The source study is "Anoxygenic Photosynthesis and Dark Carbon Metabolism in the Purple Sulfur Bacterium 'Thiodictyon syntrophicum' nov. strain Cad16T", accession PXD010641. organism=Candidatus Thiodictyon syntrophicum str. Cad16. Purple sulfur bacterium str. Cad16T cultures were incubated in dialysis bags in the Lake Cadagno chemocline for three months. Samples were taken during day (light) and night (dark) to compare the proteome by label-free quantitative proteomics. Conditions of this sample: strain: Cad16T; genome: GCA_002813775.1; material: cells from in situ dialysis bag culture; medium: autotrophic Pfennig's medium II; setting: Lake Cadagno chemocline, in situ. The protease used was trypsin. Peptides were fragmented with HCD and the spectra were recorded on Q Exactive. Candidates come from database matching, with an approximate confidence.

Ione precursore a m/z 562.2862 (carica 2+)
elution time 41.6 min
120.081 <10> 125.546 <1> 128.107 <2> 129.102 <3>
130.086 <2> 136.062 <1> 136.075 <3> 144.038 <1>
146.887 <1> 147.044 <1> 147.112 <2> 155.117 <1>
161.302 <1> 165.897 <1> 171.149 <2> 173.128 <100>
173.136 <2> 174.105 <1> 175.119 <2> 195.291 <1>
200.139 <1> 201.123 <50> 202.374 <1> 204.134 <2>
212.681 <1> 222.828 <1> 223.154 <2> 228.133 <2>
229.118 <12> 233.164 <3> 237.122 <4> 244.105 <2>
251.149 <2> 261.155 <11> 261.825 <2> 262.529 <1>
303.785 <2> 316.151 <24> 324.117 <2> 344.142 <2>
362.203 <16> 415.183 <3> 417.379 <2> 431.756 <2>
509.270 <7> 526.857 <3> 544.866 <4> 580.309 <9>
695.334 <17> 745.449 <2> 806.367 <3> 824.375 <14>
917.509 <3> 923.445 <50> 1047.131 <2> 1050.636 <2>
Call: TVVEDAFTGGK
Assignment confidence: 0.99
Other possibilities: n/a
Modifications: none | Formula: C49H78N12O18 | Monoisotopic mass: 1122.5557 Da | Precursor mass error: +1.9 ppm | Matched intensity: 77% | Cleavages seen: 9 of 10 | Measured neutral mass: 1122.558 Da
What each peak is: 120.081 (immonium F) | 129.102 (y1-18) | 130.086 (y1-17) | 147.112 (y1) | 173.128 (a2) | 201.123 (b2) | 204.134 (y2) | 229.118 (internal-VE) | 261.155 (y3) | 344.142 (internal-VED) | 362.203 (y4) | 415.183 (internal-VEDA) | 509.270 (y5) | 580.309 (y6) | 695.334 (y7) | 806.367 (y8-18) | 824.375 (y8) | 923.445 (y9)